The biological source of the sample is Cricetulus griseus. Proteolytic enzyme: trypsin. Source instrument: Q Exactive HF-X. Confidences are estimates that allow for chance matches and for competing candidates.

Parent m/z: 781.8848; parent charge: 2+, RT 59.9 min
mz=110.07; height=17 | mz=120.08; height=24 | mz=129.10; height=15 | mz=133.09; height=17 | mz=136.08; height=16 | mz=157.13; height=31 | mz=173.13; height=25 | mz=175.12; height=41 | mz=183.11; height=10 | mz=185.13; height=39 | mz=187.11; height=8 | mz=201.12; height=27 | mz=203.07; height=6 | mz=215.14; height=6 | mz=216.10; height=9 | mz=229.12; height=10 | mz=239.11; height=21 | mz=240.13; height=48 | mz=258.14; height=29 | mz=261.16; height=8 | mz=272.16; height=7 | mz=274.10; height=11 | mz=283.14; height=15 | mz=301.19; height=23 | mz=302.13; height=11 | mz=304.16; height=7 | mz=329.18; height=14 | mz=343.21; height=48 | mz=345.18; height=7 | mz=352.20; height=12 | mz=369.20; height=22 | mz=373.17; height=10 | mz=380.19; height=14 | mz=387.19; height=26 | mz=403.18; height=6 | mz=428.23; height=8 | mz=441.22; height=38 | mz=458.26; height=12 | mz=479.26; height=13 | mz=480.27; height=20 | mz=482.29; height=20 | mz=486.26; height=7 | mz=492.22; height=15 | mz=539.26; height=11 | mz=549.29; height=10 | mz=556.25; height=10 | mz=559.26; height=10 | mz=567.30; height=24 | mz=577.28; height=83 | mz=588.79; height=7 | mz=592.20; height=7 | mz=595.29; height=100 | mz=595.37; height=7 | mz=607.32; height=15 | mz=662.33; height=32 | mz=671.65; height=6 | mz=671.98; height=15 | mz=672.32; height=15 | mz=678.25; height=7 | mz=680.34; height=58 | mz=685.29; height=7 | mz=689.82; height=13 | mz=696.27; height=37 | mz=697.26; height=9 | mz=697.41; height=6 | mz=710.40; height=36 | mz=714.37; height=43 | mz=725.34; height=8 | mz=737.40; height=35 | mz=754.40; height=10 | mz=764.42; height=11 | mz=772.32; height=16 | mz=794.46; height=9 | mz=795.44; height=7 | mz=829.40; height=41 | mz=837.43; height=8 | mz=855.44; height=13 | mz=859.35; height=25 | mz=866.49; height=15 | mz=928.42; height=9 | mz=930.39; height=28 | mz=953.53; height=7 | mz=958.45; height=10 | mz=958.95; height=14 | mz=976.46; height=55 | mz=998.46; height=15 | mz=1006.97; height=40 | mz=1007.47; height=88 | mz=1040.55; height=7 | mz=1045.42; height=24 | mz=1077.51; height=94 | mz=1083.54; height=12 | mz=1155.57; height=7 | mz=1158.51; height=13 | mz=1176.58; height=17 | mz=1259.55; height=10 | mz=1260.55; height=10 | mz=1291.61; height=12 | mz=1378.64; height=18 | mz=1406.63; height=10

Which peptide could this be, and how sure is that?
LASN[Deamidated]VTFN[Deamidated]FSHPAR
How sure: 99%

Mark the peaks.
{"H immonium": 110.07, "F immonium": 120.08, "a2+": 157.13, "y1+": 175.12, "b2+": 185.13, "b3+": 272.16, "internal ASN[Deamidated]": 274.10, "internal SN[Deamidated]V": 302.13, "y3+": 343.21, "internal ASN[Deamidated]V": 373.17, "b4+": 387.19, "internal SN[Deamidated]VT": 403.18, "a5+": 458.26, "y4+": 480.27, "b5+": 486.26, "y9++": 539.26, "y5-H2O+": 549.29, "y5+": 567.30, "y10++": 588.79, "y12++": 689.82, "y6+": 714.37, "y13++": 725.34, "y7+": 829.40, "y8-H2O+": 958.45, "y8+": 976.46, "y9+": 1077.51, "y10+": 1176.58, "y11+": 1291.61, "y12+": 1378.64}

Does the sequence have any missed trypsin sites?
Count: 0.